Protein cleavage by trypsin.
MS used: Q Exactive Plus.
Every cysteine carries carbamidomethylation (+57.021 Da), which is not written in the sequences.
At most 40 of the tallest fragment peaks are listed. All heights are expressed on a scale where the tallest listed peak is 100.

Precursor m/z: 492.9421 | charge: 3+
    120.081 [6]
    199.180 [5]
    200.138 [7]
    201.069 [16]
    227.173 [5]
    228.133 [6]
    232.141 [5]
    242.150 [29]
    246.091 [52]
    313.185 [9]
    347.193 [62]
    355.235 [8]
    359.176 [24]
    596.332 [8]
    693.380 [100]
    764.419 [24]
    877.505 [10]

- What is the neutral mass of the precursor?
  Neutral mass = 3 × (m/z − 1.00728) = 1475.804 Da.

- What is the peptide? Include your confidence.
  MNLLQLAPGGHLGR
Confidence: confident, 99%
Close rivals: none found

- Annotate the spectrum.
  y2 232.141 | y6 596.332 | y7 693.380 | y7^2 347.193 | y8 764.419 | y9 877.505 | b2 246.091 | b3 359.176 | internal NL-CO 200.138 | internal NL 228.133 | internal LQ 242.150 | internal QLA 313.185 | internal LLQ 355.235

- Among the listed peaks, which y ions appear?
  y2, y6, y7, y8 and y9.

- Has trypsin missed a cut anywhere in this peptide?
  Missed cleavages: none.

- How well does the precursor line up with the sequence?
  Theory gives m/z 492.9416; the error is then +0.9 ppm.

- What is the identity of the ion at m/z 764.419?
  m/z 764.419 represents y8, namely the last 8 residues (APGGHLGR), charge 1+.